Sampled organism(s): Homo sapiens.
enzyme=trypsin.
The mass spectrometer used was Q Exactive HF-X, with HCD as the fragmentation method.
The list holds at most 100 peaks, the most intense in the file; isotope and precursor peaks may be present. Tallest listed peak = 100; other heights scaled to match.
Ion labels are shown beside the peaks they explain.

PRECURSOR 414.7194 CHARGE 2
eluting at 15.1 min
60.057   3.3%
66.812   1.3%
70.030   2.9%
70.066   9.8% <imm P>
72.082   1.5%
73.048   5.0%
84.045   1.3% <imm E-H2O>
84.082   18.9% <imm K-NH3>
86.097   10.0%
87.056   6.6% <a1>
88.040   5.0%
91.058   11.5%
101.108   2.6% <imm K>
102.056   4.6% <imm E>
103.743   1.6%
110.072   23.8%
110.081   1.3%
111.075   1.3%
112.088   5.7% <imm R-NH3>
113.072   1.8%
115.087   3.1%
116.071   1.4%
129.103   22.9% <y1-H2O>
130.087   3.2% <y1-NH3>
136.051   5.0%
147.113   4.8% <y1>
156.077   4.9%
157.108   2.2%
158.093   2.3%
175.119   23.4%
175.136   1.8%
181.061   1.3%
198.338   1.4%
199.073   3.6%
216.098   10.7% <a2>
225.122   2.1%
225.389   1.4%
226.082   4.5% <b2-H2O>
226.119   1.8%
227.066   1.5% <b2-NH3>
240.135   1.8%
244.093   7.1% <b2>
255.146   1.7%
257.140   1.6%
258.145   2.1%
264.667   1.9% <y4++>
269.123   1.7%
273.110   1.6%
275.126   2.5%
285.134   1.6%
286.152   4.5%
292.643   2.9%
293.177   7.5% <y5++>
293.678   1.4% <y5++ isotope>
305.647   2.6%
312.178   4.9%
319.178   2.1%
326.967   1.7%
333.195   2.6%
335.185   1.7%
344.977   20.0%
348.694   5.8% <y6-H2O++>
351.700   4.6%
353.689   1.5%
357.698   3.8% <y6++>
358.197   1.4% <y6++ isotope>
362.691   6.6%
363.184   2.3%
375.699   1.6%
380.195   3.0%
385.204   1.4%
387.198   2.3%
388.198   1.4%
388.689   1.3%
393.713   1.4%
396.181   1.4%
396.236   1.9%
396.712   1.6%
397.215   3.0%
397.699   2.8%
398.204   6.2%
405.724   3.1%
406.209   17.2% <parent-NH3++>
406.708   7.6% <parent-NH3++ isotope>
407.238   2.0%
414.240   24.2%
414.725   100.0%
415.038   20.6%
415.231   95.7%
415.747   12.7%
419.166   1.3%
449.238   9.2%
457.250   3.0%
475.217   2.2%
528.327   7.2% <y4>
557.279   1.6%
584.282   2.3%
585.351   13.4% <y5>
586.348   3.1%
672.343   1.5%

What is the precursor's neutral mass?
827.424 Da, where the mass equals 2 times (m/z − 1.00728).

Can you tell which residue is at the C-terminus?
It is lysine (K).

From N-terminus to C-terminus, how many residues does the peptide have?
7 residues.

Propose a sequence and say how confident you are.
{"NEGPQRK": "probable"}

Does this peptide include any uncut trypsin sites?
The enzyme failed to cut after R6, giving a count of 1.